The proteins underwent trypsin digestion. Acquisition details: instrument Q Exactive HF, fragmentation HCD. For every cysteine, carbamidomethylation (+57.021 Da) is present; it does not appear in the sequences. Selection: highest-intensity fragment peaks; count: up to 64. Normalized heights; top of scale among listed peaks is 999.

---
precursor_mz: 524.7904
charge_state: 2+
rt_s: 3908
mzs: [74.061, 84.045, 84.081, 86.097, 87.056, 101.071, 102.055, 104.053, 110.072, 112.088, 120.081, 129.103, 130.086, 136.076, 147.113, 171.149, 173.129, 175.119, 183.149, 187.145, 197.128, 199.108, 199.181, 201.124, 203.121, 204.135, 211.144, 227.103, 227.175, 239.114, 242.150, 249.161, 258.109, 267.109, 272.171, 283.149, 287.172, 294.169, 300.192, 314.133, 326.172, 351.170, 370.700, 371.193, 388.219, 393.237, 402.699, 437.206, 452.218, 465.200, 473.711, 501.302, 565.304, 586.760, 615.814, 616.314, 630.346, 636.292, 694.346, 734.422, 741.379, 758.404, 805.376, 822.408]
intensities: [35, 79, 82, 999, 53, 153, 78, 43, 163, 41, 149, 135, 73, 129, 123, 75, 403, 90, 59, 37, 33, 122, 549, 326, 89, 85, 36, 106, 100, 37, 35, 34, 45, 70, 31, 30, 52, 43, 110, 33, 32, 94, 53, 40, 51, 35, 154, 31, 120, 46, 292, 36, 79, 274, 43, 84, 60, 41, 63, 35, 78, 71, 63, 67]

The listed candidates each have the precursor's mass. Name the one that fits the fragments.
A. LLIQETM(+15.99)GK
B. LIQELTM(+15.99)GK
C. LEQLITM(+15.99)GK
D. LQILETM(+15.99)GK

Candidate B. Compare the matched b and y ions: 6 for A, 9 for B, 7 for C and 6 for D.

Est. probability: 0.99
Fragment assignments: 86.097: imm L/I; 199.181: a_2; 402.699: y_7-H2O 2+; 101.071: imm Q; 129.103: y_1-H2O; 147.113: y_1; 452.218: y_4; 227.175: b_2; 351.170: y_3; 204.135: y_2; 84.081: imm K-NH3; 84.045: imm E-H2O; 565.304: y_5; 102.055: imm E; 130.086: y_1-NH3; 758.404: y_7-CH4SO; 822.408: y_7; 805.376: y_7-NH3; 694.346: y_6; 630.346: y_6-CH4SO; 287.172: y_3-CH4SO; 388.219: y_4-CH4SO; 104.053: imm M; 371.193: int IQE; 501.302: y_5-CH4SO; 74.061: imm T; 283.149: y_5 2+